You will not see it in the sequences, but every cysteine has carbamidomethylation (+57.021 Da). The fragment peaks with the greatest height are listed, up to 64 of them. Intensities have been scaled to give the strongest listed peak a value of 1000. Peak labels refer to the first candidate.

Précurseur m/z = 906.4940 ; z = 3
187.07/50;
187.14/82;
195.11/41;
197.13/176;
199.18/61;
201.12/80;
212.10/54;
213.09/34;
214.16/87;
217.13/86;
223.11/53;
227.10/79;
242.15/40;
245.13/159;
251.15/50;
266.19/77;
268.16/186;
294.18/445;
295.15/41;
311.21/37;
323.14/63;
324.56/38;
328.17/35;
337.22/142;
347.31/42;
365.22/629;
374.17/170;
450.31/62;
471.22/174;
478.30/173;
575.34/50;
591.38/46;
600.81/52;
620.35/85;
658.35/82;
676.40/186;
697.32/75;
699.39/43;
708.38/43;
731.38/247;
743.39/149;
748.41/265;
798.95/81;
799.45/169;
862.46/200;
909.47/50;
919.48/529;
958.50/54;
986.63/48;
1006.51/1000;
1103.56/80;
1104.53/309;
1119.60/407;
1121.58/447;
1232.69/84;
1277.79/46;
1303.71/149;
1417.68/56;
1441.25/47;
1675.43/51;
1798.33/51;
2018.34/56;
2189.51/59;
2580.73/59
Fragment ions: 676.40 -> y6; 862.46 -> y8; 919.48 -> y9; 1006.51 -> y10; 1119.60 -> y11; 1232.69 -> y12; 1303.71 -> y13; 798.95 -> y16++; 242.15 -> b2; 620.35 -> b6; 748.41 -> b7; 1121.58 -> b10; 658.35 -> b12++; 743.39 -> b14++; 731.38 -> b7-NH3; 1103.56 -> b10-H2O; 1104.53 -> b10-NH3; 600.81 -> b11-H2O++; 214.16 -> a2; 187.07 -> internal GE; 195.11 -> internal PP; 197.13 -> internal PV; 201.12 -> internal IS; 217.13 -> internal PF-CO; 227.10 -> internal EP; 245.13 -> internal PF; 251.15 -> internal LH; 268.16 -> internal PVA; 294.18 -> internal PPV; 323.14 -> internal HGQ; 365.22 -> internal PPVA; 374.17 -> internal PFE; 471.22 -> internal PFEP; 478.30 -> internal PPVAI; 591.38 -> internal PPVAII
Likeliest peptide: QIALHGQPFEPPVAIISGGETTVTVR (0.90)
Modifications: none | Calculated monoisotopic mass: 2716.4548 Da | Error: +2.0 ppm | Explained intensity: 81% | Cleavages seen: 12 of 25

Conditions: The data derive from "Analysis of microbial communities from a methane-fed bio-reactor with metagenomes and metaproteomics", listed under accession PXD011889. Experimental condition: organism: bioreactor microbial community (Methylocystis, Pseudoxanthomonas, Meiothermus); treatment: methane with selenate as electron acceptor. The protease used was trypsin. The spectra come from Q Exactive Plus, and fragmentation was by HCD.